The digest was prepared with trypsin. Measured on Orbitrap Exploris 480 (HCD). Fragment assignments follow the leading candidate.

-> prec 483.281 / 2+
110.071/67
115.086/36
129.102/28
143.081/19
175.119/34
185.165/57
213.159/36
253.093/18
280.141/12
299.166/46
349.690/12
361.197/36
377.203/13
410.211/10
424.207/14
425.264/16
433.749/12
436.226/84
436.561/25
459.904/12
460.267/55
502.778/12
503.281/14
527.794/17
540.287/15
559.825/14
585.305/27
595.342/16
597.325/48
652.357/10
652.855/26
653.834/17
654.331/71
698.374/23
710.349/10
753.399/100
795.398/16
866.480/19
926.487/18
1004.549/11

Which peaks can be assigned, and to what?
| m/z | ion |
|---|---|
| 175.119 | y1 |
| 425.264 | y3 |
| 540.287 | y4 |
| 654.331 | y5 |
| 753.399 | y6 |
| 377.203 | y6²⁺ |
| 866.480 | y7 |
| 433.749 | y7²⁺ |
| 213.159 | b2 |
| 185.165 | a2 |
| 110.071 | immonium H |

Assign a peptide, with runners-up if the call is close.
#1 VLVNDLHR, 99%
Probably mixed in: AAHDKDLTHVWR (3+), giving b2 143.081, b3 280.141, y2 361.197, y3 460.267, y4 597.325, y5 698.374, y7 926.487